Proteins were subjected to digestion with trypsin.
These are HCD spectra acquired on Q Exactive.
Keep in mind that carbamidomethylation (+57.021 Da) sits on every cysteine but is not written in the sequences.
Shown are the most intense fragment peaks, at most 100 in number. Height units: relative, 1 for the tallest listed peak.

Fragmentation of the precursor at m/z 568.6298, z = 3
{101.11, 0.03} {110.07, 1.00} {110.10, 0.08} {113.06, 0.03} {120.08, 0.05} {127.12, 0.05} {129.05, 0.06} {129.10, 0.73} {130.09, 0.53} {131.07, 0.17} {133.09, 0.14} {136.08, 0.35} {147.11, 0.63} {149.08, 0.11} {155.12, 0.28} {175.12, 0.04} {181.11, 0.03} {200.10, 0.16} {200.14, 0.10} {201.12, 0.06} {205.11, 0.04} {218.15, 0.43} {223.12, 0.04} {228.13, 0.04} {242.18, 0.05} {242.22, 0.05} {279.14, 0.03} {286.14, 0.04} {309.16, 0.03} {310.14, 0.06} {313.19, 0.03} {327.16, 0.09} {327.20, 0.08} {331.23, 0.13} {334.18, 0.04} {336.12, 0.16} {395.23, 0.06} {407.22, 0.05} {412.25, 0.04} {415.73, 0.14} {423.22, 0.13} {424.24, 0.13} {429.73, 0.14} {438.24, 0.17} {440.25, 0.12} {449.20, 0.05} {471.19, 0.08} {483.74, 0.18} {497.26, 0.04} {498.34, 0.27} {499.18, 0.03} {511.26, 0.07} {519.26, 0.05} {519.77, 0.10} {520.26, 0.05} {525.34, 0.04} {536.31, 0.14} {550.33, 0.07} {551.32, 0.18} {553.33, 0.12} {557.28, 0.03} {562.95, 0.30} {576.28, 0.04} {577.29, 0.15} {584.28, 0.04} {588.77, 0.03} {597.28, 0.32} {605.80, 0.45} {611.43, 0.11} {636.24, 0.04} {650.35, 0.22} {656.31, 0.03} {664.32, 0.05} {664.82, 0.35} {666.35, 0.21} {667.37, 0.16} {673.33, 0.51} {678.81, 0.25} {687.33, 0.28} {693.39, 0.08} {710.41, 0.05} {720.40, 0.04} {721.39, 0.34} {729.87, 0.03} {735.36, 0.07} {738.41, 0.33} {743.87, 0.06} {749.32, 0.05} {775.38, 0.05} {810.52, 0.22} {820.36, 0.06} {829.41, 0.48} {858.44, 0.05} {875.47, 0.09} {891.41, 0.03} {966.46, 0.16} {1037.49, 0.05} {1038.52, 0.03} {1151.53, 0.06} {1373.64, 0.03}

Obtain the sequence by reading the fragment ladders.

The 3+ precursor at m/z 568.6298 corresponds to a neutral mass of 1702.868 Da.

From the C-terminus, the y series, with water plus one proton (19.018) as its origin:
y1 147.11: +128.09 = K
y2 218.15: +71.04 = A
y3 331.23: +113.08 = L/I
y5 551.32: +220.09 = perhaps G + Y (order unknown)
y6 666.35: +115.03 = D
y7 829.41: +163.06 = Y
y8 966.46: +137.05 = H
y9 1037.49: +71.03 = A
y10 1151.53: +114.04 = N
Spacing between the final y ion and MH+: 552.34 = residues left unassigned

b fragments, read from the N-terminus, starting with one proton (1.007):
b1 155.12: +154.11 = K with the terminal +26.02
b3 327.16: +172.04 = perhaps D + G (order unknown)
b4 440.25: +113.09 = L/I
b5 553.33: +113.08 = L/I
b6 667.37: +114.04 = N
b7 738.41: +71.04 = A
b8 875.47: +137.06 = H
b? 1373.64: +498.17 = residues left unassigned
Step from the last b ion to MH+ less water: 312.22 = residues left unassigned

So far the sequence reads (+26.02)-K(172.04 Da)LLNAHYD(220.09 Da)LAK, with masses in place of the unread parts. L = Leu or Ile.

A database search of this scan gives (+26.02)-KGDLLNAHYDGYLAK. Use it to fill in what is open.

The gap of 172.04 is GD, calculated 172.048.
The gap of 220.09 is GY, calculated 220.085.
Total: 1702.868 Da calculated, 1702.868 Da from the precursor.

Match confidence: very likely
Fragment annotation: 110.07 -> immonium H, 129.10 -> y1-H2O, 147.11 -> y1, 130.09 -> y1-NH3, 829.41 -> y7, 605.80 -> b11++, 218.15 -> y2, 136.08 -> immonium Y, 721.39 -> b7-NH3, 738.41 -> b7, 597.28 -> b11-NH3++, 562.95 -> precursor-NH3+++, 155.12 -> b1, 687.33 -> b12++, 678.81 -> b12-NH3++, 650.35 -> b6-NH3, 666.35 -> y6, 483.74 -> y8++, 551.32 -> y5, 438.24 -> b8++, 667.37 -> b6, 336.12 -> internal YDG, 966.46 -> y8, 577.29 -> b10++, 536.31 -> b5-NH3, 429.73 -> b8-NH3++, 423.22 -> b4-NH3, 331.23 -> y3, 440.25 -> b4, 553.33 -> b5, 519.77 -> b9++, 200.14 -> y2-H2O, 327.16 -> b3, 875.47 -> b8, 735.36 -> b13-NH3++, 511.26 -> b9-NH3++, 1151.53 -> y10, 310.14 -> b3-NH3, 743.87 -> b13++, 201.12 -> y2-NH3, 127.12 -> a1, 775.38 -> y14++, 710.41 -> a7, 1037.49 -> y9, 449.20 -> internal DGYL, 858.44 -> b8-NH3, 519.26 -> y9++, 576.28 -> y10++, 525.34 -> a5, 412.25 -> a4, 334.18 -> internal GYL, 720.40 -> b7-H2O, 286.14 -> internal GDL, 228.13 -> internal LN, 1373.64 -> b12, 309.16 -> b3-H2O, 499.18 -> internal YDGY, 101.11 -> immonium K